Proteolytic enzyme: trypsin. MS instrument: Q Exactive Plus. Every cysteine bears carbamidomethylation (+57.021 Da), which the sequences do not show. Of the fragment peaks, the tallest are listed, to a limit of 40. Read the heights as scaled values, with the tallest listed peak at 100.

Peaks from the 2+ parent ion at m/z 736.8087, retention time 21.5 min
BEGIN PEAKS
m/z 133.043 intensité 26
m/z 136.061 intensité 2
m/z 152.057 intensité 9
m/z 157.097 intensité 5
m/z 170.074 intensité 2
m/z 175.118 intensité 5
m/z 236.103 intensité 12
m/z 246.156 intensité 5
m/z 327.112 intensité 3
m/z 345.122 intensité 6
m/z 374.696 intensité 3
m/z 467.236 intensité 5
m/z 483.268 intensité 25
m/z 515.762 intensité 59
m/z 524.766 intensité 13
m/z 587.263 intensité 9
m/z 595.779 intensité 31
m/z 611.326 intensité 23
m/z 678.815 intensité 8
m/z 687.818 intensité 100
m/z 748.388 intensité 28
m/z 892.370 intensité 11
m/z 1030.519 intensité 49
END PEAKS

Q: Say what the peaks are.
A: 133.043 [Imm-C(cam)], 157.097 [a2], 175.118 [y1], 246.156 [y2], 327.112 [b3-H2O], 345.122 [b3], 374.696 [y8-H3PO4++], 467.236 [y10-H3PO4++], 483.268 [y5-H3PO4], 515.762 [y11-H3PO4++], 595.779 [y12-H3PO4++], 611.326 [y7-H3PO4], 687.818 [p-H3PO4++], 748.388 [y8-H3PO4], 892.370 [b9], 1030.519 [y11-H3PO4]

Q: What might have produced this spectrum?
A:
- SPCPGQHGAPAS[Phospho]AR | very high

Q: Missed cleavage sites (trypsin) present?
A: The peptide contains none.

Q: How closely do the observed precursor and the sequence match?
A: The computed m/z is 736.8087; the error is therefore +0.1 ppm.

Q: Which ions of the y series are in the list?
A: y1 and y2.

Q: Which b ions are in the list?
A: b3 and b9.